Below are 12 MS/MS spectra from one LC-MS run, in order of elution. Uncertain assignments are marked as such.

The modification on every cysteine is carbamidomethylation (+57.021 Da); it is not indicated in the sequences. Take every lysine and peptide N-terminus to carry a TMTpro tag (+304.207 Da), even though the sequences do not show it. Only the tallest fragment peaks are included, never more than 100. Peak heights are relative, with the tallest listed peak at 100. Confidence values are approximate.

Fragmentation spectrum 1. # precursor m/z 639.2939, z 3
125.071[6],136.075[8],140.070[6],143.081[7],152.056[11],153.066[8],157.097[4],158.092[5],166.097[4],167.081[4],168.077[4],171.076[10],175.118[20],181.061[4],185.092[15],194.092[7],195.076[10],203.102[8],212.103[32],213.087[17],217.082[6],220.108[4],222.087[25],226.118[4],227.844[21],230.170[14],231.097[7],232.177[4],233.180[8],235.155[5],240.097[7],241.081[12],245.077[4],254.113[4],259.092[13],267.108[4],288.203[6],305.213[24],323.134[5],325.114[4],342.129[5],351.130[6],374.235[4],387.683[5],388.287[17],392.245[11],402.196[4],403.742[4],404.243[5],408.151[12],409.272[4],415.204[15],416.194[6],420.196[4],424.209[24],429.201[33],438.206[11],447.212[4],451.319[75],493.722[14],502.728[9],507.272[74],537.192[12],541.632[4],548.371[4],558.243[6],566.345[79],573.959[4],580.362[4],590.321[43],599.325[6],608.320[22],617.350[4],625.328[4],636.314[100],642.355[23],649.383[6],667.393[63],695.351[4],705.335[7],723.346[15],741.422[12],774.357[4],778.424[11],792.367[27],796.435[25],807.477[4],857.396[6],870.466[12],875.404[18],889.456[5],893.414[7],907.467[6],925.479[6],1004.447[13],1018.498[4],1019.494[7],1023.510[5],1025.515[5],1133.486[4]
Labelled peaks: 451.319 y1 +K, 566.345 y2 +D, 667.393 y3 +T, 796.435 y4 +E, 925.479 y5 +E, 392.245 b1 +S, 507.272 b2 +D, 636.314 b3 +E, 723.346 b4 +S, 649.383 y3-H2O, 778.424 y4-H2O, 907.467 y5-H2O, 705.335 b4-H2O, 792.367 b5-H3PO4, 893.414 b6-H3PO4, 608.320 a3, 695.351 a4, 203.102 int(TE-CO), 213.087 int(TE-H2O), 217.082 int(ES), 231.097 int(TE), 241.081 int(EE-H2O), 245.077 int(DE), 259.092 int(EE), 305.213 cleaved tag
Candidate sequences:
1) SDESS[Phospho]TEETDK, high
2) SDESST[Phospho]EETDK, very low
The site of the modification is ambiguous.
Precursor mass error: +0.3 ppm | Neutral mass: 1914.860 Da | Order not shown by the fragments: S5-T6

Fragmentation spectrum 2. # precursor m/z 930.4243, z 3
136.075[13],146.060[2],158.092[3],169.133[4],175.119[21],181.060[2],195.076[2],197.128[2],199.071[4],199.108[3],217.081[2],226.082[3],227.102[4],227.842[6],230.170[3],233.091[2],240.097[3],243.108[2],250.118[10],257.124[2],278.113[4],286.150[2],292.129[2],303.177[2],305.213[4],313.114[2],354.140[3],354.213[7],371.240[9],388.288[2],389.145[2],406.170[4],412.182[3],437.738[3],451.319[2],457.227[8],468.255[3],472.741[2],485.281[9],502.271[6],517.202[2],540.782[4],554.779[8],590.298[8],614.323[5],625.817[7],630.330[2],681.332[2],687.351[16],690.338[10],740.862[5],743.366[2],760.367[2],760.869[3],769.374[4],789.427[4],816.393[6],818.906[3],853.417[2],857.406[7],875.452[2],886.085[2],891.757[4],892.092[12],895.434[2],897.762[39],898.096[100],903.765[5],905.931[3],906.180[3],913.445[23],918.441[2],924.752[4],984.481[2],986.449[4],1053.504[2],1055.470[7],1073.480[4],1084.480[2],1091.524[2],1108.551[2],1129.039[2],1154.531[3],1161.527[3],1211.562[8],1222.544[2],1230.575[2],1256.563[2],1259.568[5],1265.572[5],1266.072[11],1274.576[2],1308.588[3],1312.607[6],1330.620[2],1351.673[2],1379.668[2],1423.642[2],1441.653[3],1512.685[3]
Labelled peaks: 175.119 y1 +R, 371.240 y3 +PV, 485.281 y4 +N, 614.323 y5 +E, 743.366 y6 +E, 857.406 y7 +N, 986.449 y8 +E, 1108.551 b7, 554.779 b7^2+, 590.298 b8^2+ +A, 625.817 b9^2+ +A, 1379.668 b10 +E, 690.338 b10^2+, 740.862 b11^2+ +T, 769.374 b12^2+ +G, 818.906 b13^2+ +V, 158.092 y1-NH3, 354.213 y3-NH3, 468.255 y4-NH3, 1055.470 y9-H3PO4, 1154.531 y10-H3PO4, 1211.562 y11-H3PO4, 1312.607 y12-H3PO4, 1441.653 y13-H3PO4, 1512.685 y14-H3PO4, 875.452 b5-NH3, 437.738 b5-H2O^2+, 1091.524 b7-NH3, 681.332 b10-H2O^2+, 760.367 b12-H2O^2+, 853.417 b14-H3PO4^2+, 1351.673 a10, 897.762 p-H3PO4^3+, 924.752 p-NH3^3+, 305.213 cleaved tag, 760.869 b12-H2O^2+ M+1, 898.096 p-H3PO4^3+ M+1
Candidate sequences:
1) SREQSSEAAETGVS[Phospho]ENEENPVR, very high
Precursor mass error: +1.3 ppm | Neutral mass: 2788.251 Da | Order not shown by the fragments: S1-E7, P20-V21

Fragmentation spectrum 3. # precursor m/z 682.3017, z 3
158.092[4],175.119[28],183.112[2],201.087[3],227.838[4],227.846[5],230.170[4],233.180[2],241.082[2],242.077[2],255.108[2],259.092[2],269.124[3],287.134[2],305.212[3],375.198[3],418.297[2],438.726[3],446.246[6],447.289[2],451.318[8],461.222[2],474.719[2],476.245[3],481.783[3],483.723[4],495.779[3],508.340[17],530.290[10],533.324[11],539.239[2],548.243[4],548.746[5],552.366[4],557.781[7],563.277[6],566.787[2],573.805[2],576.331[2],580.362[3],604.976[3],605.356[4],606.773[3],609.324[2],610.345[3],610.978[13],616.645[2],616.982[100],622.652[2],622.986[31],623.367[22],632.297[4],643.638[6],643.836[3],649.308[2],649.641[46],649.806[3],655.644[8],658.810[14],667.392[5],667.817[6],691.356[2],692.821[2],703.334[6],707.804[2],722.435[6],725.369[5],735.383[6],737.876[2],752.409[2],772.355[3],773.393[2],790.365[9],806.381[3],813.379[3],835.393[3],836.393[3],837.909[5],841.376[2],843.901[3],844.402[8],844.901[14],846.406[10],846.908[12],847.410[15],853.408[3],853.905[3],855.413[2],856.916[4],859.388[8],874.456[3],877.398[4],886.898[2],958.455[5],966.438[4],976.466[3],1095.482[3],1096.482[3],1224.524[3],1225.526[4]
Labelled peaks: 175.119 y1 +R, 375.198 y3 +AE, 476.245 y4 +T, 563.277 y5 +S, 418.297 b1 +L, 533.324 b2 +D, 735.383 b4 +SD, 446.246 b5^2+ +R, 495.779 b6^2+ +V, 158.092 y1-NH3, 287.134 y2-NH3, 632.297 y6-H3PO4, 703.334 y7-H3PO4, 790.365 y8-H3PO4, 606.773 y11-H3PO4^2+, 707.804 y13-H3PO4^2+, 874.456 b5-NH3, 530.290 b7-H3PO4^2+, 573.805 b8-H3PO4^2+, 609.324 b9-H3PO4^2+, 649.308 b9-H2O^2+, 692.821 b10-H3PO4^2+, 886.898 b14-H3PO4^2+, 649.641 p-H3PO4^3+, 305.212 cleaved tag, 649.806 b9-H2O^2+ M+1
Candidate sequences:
1) LDSDRVS[Phospho]SAS[Phospho]STAER, high
Precursor mass error: -0.2 ppm | Neutral mass: 2043.883 Da | Order not shown by the fragments: S3-D4, S7-S10, A13-E14

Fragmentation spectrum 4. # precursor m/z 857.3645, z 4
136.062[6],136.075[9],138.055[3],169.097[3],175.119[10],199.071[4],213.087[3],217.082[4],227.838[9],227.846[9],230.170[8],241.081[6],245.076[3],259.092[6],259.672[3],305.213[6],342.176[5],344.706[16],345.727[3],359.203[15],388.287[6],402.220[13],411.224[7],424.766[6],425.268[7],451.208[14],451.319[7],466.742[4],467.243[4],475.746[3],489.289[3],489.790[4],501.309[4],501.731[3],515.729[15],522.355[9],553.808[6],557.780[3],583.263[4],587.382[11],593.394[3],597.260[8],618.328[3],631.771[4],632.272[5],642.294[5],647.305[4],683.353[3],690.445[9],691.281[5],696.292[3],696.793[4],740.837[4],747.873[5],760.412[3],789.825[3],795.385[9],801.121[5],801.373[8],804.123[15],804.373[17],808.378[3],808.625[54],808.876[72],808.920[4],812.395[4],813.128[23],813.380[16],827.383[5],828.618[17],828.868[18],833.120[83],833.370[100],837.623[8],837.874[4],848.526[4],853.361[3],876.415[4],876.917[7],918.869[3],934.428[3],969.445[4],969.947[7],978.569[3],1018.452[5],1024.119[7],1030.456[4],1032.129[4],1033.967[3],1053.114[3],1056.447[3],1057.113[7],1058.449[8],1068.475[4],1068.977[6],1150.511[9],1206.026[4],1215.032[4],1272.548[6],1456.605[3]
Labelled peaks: 175.119 y1 +R, 359.203 y3 +PS, 848.526 y5 +GK, 424.766 y5^2+, 489.289 y6^2+ +E, 553.808 y7^2+ +E, 618.328 y8^2+ +E, 876.415 y12^2+, 969.445 y14^2+ +AD, 1033.967 y15^2+ +E, 259.672 b2^2+ +GR, 451.208 b5^2+ +S[Phospho]TD, 1030.456 b6 +E, 515.729 b6^2+, 597.260 b7^2+ +Y, 342.176 y3-NH3, 1068.475 y16-H3PO4^2+, 501.309 b2-NH3, 344.706 b4-H3PO4^2+, 402.220 b5-H3PO4^2+, 466.742 b6-H3PO4^2+, 631.771 b8-H3PO4^2+, 696.292 b9-H3PO4^2+, 136.075 imm Y, 305.213 cleaved tag, 467.243 b6-H3PO4^2+ M+1, 489.790 y6^2+ M+1, 632.272 b8-H3PO4^2+ M+1, 696.793 b9-H3PO4^2+ M+1, 876.917 y12^2+ M+1, 969.947 y14^2+ M+1, 1068.977 y16-H3PO4^2+ M+1
Candidate sequences:
1) GRS[Phospho]TDEYS[Phospho]EADEEEEEEEGKPSR, low
2) GRST[Phospho]DEYS[Phospho]EADEEEEEEEGKPSR, low
The site of the modification is ambiguous.
Neutral mass: 3425.429 Da

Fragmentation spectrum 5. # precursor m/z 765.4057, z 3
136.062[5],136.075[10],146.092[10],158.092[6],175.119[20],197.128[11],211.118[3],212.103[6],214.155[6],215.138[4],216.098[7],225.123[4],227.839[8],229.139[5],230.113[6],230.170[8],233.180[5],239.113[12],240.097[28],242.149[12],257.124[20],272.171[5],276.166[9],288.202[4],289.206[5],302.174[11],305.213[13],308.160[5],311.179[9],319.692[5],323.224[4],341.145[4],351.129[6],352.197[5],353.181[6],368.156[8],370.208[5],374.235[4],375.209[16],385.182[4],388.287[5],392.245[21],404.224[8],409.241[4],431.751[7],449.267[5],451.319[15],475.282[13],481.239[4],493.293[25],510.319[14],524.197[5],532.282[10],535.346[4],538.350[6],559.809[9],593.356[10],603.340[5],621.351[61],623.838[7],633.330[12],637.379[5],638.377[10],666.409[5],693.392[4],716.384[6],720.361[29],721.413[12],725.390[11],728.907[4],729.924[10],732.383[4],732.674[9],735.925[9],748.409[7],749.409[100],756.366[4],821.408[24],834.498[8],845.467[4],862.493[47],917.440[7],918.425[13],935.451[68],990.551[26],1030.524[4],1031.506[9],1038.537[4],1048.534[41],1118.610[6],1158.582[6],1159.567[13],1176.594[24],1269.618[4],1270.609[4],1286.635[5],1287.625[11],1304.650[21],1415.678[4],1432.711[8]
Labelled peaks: 175.119 y1 +R, 276.166 y2 +T, 404.224 y3 +Q, 532.282 y4 +Q, 633.330 y5 +T, 720.361 y6 +S, 821.408 y7 +T, 935.451 y8 +N, 1048.534 y9 +L, 1176.594 y10 +Q, 1304.650 y11 +Q, 1432.711 y12 +Q, 392.245 b1 +S, 493.293 b2 +T, 621.351 b3 +Q, 749.409 b4 +Q, 862.493 b5 +L, 990.551 b6 +Q, 1118.610 b7 +Q, 158.092 y1-NH3, 308.160 y5-H2O^2+, 917.440 y8-H2O, 918.425 y8-NH3, 1030.524 y9-H2O, 1031.506 y9-NH3, 1158.582 y10-H2O, 1159.567 y10-NH3, 1286.635 y11-H2O, 1287.625 y11-NH3, 1415.678 y12-NH3, 475.282 b2-H2O, 603.340 b3-H2O, 732.383 b4-NH3, 845.467 b5-NH3, 593.356 a3, 721.413 a4, 834.498 a5, 212.103 int(TQ-H2O), 214.155 int(QL-CO), 216.098 int(NT), 230.113 int(TQ), 242.149 int(QL), 257.124 int(QQ), 370.208 int(QQL), 385.182 int(QQQ), 305.213 cleaved tag
Candidate sequences:
1) STQQLQQQLNTSTQQTR, very high
Precursor mass error: +0.3 ppm | Neutral mass: 2293.195 Da | Order not shown by the fragments: none

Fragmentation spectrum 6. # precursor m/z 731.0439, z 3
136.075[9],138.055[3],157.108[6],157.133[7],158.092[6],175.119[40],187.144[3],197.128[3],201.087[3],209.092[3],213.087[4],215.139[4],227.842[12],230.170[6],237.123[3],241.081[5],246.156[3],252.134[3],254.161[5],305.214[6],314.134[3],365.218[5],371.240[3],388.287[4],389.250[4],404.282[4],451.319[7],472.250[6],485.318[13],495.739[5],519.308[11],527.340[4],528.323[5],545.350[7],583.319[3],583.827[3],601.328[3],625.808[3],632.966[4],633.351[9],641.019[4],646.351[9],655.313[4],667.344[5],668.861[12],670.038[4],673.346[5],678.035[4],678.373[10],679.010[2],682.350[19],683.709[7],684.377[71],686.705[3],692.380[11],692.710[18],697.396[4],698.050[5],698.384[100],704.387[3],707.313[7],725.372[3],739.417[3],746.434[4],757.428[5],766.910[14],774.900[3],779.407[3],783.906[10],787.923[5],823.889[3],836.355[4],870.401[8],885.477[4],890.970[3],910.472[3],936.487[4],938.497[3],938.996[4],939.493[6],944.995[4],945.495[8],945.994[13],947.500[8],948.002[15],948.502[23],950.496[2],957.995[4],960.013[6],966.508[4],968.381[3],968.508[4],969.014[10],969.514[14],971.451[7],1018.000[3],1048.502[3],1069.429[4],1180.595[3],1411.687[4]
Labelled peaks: 175.119 y1 +R, 545.350 y4 +TLR, 757.428 y6 +PD, 404.282 b1 +V, 519.308 b2 +D, 633.351 b3 +N, 746.434 b4 +L, 583.827 b7^2+ +TYR, 823.889 b11^2+, 157.108 y1-H2O, 158.092 y1-NH3, 527.340 y4-H2O, 528.323 y4-NH3, 739.417 y6-H2O, 787.923 y13-H3PO4^2+, 668.861 b9-H3PO4^2+, 774.900 b11-H3PO4^2+, 960.013 b14-H3PO4^2+, 698.384 p-H3PO4^3+, 725.372 p-NH3^3+, 314.134 int(PDT), 371.240 int(TLR), 583.319 int(PDTLR), 136.075 imm Y, 305.214 cleaved tag
Candidate sequences:
1) VDNLTYRTS[Phospho]PDTLRR, high
2) VDNLTYRT[Phospho]SPDTLRR, very low
The site of the modification is ambiguous.
Precursor mass error: -0.9 ppm | Neutral mass: 2190.110 Da | Order not shown by the fragments: T5-R7, T8-S9, P10-D11, T12-R14

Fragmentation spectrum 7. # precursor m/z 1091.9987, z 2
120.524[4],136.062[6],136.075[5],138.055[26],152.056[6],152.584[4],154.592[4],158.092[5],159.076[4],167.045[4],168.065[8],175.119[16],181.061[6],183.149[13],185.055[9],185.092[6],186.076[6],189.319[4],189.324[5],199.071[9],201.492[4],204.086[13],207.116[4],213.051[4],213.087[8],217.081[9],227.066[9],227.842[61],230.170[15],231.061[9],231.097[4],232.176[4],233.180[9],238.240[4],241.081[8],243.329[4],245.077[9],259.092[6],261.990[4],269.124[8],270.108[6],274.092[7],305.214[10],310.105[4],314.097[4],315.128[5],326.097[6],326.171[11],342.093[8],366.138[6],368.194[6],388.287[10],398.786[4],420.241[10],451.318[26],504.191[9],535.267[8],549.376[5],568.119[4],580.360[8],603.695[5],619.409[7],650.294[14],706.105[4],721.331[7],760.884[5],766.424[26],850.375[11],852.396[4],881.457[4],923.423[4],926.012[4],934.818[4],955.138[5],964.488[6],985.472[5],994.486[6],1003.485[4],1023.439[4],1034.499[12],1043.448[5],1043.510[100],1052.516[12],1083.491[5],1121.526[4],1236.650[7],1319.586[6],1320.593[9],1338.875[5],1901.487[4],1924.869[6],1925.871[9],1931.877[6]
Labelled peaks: 451.318 y1 +K, 580.360 y2 +E, 766.424 y4 +GE, 881.457 y5 +D, 420.241 b1 +D, 535.267 b2 +D, 650.294 b3 +D, 721.331 b4 +A, 850.375 b5 +E, 1121.526 b8 +TGL, 964.488 y6-H3PO4, 1319.586 b10-H3PO4, 1083.491 p-NH3^2+, 305.214 cleaved tag, 1320.593 b10-H3PO4 M+1
Candidate sequences:
1) DDDAETGLT[Phospho]DGEEK, high
2) DDDAET[Phospho]GLTDGEEK, very low
The site of the modification is ambiguous.
Precursor mass error: +0.8 ppm | Neutral mass: 2181.983 Da | Order not shown by the fragments: T6-L8, G11-E12

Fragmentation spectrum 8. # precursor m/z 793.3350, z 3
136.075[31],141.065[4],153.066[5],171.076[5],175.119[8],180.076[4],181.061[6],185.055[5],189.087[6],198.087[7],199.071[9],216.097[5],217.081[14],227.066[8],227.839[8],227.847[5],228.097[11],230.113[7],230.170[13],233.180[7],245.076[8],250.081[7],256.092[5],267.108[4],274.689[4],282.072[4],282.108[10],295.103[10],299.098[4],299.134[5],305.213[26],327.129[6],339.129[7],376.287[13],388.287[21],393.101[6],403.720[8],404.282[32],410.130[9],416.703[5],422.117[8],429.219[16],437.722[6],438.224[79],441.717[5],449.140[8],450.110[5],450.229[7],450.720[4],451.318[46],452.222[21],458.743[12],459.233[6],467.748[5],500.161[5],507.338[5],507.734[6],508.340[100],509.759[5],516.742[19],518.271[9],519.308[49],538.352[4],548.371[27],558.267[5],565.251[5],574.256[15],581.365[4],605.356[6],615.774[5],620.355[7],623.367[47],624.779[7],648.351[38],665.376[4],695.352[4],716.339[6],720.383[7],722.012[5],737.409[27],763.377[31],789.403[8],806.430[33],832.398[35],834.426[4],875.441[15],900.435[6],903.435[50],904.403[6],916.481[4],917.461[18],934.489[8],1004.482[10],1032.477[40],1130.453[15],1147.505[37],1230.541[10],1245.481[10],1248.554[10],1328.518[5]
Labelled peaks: 451.318 y1 +K, 508.340 y2 +G, 623.367 y3 +D, 737.409 y4 +N, 904.403 y5 +S[Phospho], 624.779 y8^2+ +DTQ, 404.282 b1 +V, 519.308 b2 +D, 648.351 b3 +E, 763.377 b4 +D, 1130.453 b7 +S[Phospho]AE, 1245.481 b8 +D, 605.356 y3-H2O, 720.383 y4-NH3, 806.430 y5-H3PO4, 403.720 y5-H3PO4^2+, 934.489 y6-H3PO4, 467.748 y6-H3PO4^2+, 507.734 y6-H2O^2+, 518.271 y7-H3PO4^2+, 615.774 y8-H2O^2+, 832.398 b5-H3PO4, 903.435 b6-H3PO4, 1147.505 b8-H3PO4, 1328.518 b9-H2O, 376.287 a1, 620.355 a3, 189.087 int(DT-CO), 199.071 int(DT-H2O), 217.081 int(DT), 227.066 int(DE-H2O), 230.113 int(TQ), 245.076 int(DE), 305.213 cleaved tag
Candidate sequences:
1) VDEDS[Phospho]AEDTQS[Phospho]NDGK, very high
Precursor mass error: -1.1 ppm | Neutral mass: 2376.983 Da | Order not shown by the fragments: S5-E7, T9-Q10

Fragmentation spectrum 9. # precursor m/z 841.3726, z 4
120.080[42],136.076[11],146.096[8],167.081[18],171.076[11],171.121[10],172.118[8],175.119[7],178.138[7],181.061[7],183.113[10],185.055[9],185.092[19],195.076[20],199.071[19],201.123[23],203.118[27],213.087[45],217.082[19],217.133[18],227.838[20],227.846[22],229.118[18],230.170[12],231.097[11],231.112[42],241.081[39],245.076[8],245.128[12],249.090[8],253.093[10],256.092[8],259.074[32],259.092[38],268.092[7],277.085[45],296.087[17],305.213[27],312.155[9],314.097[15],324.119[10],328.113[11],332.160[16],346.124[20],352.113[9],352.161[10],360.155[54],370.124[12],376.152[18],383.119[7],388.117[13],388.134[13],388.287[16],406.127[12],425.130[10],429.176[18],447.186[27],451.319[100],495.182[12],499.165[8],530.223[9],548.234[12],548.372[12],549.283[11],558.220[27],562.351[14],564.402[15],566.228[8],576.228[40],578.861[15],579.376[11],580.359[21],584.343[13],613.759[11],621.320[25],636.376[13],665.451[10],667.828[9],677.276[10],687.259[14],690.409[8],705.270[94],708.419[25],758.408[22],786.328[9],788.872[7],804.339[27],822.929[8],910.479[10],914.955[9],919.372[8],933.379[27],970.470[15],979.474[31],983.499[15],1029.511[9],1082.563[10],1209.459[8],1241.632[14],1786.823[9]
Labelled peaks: 451.319 y1 +K, 579.376 y2 +Q, 708.419 y3 +E, 910.479 y5 +SD, 1241.632 y8 +PFS, 621.320 y8^2+, 804.339 b5, 919.372 b6 +D, 562.351 y2-NH3, 690.409 y3-H2O, 786.328 b5-H2O, 120.080 imm F, 305.213 cleaved tag
Candidate sequences:
1) SS[Phospho]TSGDTEEEEEEEVVPFSSDEQK, low
2) SST[Phospho]SGDTEEEEEEEVVPFSSDEQK, very low
3) S[Phospho]STSGDTEEEEEEEVVPFSSDEQK, very low
4) SSTS[Phospho]GDTEEEEEEEVVPFSSDEQK, very low
The site of the modification is ambiguous.
Neutral mass: 3361.461 Da

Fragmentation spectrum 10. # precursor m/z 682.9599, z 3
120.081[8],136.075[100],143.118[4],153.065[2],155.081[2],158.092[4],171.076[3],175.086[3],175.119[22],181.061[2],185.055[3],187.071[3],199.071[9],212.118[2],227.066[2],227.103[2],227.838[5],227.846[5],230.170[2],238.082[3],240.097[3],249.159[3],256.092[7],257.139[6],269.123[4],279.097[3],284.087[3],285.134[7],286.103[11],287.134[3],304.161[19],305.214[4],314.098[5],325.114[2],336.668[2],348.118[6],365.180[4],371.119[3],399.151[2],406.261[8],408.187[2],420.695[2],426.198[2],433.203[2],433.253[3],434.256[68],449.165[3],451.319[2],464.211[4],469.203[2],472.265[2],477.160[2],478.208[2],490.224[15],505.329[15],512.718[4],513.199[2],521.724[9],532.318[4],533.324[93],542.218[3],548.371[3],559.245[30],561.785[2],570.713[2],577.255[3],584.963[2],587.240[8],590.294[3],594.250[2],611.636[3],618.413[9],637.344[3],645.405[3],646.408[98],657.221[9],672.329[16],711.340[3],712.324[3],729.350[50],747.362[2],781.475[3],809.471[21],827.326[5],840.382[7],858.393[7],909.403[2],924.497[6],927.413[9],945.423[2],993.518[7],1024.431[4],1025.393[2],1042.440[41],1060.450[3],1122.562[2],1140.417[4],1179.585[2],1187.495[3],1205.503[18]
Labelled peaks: 175.119 y1 +R, 304.161 y2 +E, 433.203 y3 +E, 490.224 y4 +G, 657.221 y5 +S[Phospho], 827.326 y7 +GL, 434.256 b1 +E, 533.324 b2 +V, 646.408 b3 +L, 809.471 b4 +Y, 924.497 b5 +D, 158.092 y1-NH3, 287.134 y2-NH3, 559.245 y5-H3PO4, 672.329 y6-H3PO4, 336.668 y6-H3PO4^2+, 729.350 y7-H3PO4, 365.180 y7-H3PO4^2+, 858.393 y8-H3PO4, 1025.393 y9-H3PO4, 513.199 y9-H3PO4^2+, 1140.417 y10-H3PO4, 570.713 y10-H3PO4^2+, 993.518 b6-H3PO4, 1122.562 b7-H3PO4, 1179.585 b8-H3PO4, 406.261 a1, 505.329 a2, 618.413 a3, 781.475 a4, 187.071 int(EG), 279.097 int(YD), 136.075 imm Y, 305.214 cleaved tag
Candidate sequences:
1) EVLYDS[Phospho]EGLS[Phospho]GEER, very high
Precursor mass error: +1.1 ppm | Neutral mass: 2045.858 Da | Order not shown by the fragments: S6-E7, G8-L9

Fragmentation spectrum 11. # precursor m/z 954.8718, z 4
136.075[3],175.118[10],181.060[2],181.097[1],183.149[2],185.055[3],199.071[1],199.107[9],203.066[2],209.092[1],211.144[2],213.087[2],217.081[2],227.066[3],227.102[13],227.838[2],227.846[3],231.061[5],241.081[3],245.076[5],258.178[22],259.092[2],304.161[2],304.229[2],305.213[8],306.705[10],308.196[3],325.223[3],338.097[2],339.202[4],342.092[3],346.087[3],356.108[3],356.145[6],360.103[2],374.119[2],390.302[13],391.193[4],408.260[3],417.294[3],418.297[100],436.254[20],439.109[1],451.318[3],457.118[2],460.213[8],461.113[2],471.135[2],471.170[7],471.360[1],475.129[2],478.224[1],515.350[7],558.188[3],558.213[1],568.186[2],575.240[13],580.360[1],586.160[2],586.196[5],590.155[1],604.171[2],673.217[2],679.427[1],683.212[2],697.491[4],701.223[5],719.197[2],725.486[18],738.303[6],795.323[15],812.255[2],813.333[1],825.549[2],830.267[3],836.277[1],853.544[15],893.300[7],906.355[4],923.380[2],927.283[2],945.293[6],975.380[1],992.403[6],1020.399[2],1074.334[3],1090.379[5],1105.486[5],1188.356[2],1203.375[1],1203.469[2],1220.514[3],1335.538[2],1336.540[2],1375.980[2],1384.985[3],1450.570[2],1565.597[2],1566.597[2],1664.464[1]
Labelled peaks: 175.118 y1 +R, 304.161 y2 +E, 391.193 y3 +S, 558.188 y4 +S[Phospho], 673.217 y5 +D, 836.277 y6 +Y, 893.300 y7 +G, 1188.356 y9 +S[Phospho]Q, 418.297 b1 +L, 515.350 b2 +P, 725.486 b4 +PL, 853.544 b5 +Q, 460.213 y4-H3PO4, 575.240 y5-H3PO4, 738.303 y6-H3PO4, 795.323 y7-H3PO4, 923.380 y8-H3PO4, 1090.379 y9-H3PO4, 1203.469 y10-H3PO4, 390.302 a1, 697.491 a4, 825.549 a5, 183.149 int(PL-CO), 199.071 int(SE-H2O), 199.107 int(PE-CO), 203.066 int(DD-CO), 209.092 int(PE-H2O), 211.144 int(PL), 217.081 int(SE), 227.066 int(ED-H2O), 227.102 int(PE), 231.061 int(DD), 241.081 int(EE-H2O), 245.076 int(ED), 259.092 int(EE), 308.196 int(PPL), 339.202 int(PLQ), 342.092 int(EDD-H2O), 346.087 int(DDD), 356.108 int(EED-H2O), 356.145 int(PEE), 360.103 int(EDD), 374.119 int(EED), 436.254 int(PPLQ), 461.113 int(DDDD), 471.170 int(PEED), 475.129 int(EDDD), 586.196 int(PEEDD), 701.223 int(PEEDDD), 136.075 imm Y, 305.213 cleaved tag
Candidate sequences:
1) LPPLQPEEDDDEDEEDDDDLS[Phospho]QGYDS[Phospho]SER, high
Precursor mass error: +0.0 ppm | Neutral mass: 3815.458 Da | Order not shown by the fragments: P3-L4, P6-L20, S21-Q22

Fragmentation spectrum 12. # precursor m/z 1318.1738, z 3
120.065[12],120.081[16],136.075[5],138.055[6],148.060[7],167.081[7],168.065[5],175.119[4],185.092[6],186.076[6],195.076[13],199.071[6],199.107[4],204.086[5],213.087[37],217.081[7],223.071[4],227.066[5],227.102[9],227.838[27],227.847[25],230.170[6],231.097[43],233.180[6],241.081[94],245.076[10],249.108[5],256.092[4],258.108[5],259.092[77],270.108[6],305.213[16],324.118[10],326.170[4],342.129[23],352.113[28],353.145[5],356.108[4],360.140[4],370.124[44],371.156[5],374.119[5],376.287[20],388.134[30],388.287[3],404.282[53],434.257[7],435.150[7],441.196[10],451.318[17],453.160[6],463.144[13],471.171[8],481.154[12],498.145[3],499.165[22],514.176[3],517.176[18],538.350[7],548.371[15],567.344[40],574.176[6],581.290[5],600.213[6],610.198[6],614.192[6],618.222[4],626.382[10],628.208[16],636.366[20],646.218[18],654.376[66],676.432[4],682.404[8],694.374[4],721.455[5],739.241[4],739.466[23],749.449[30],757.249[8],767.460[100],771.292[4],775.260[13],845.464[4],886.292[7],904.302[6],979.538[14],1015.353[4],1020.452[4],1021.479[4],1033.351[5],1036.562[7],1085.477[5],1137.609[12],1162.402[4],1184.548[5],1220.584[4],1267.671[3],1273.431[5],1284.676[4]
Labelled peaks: 120.065 y1 +T, 249.108 y2 +E, 404.282 b1 +V, 567.344 b2 +Y, 654.376 b3 +S, 767.460 b4 +L, 979.538 b6 +PD, 1036.562 b7 +G, 1137.609 b8 +T, 1284.676 b9 +F, 231.097 y2-H2O, 360.140 y3-H2O, 618.222 y5-H2O, 636.366 b3-H2O, 749.449 b4-H2O, 376.287 a1, 626.382 a3, 739.466 a4, 270.108 int(PDG), 326.170 int(LPD), 356.108 int(EDE-H2O), 370.124 int(EEE-H2O), 371.156 int(PDGT), 374.119 int(EDE), 388.134 int(EEE), 517.176 int(EEEE), 120.081 imm F, 136.075 imm Y, 305.213 cleaved tag
Candidate sequences:
1) VYSLPDGTFS[Phospho]SDEDEEEEEEEEEEEEEEET, low
2) VYSLPDGTFSS[Phospho]DEDEEEEEEEEEEEEEEET, very low
The site of the modification is ambiguous.
Neutral mass: 3951.500 Da

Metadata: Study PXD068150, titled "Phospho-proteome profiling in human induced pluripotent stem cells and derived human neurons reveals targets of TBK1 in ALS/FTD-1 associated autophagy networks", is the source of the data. Taxonomy: Homo sapiens. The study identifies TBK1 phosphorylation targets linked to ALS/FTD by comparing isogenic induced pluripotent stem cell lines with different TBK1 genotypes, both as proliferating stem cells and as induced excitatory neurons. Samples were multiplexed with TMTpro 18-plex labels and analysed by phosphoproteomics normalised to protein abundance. Sample conditions: method: TMTpro 18-plex, Orbitrap HCD MS2. Enzyme: trypsin. MS/MS fragmentation: HCD.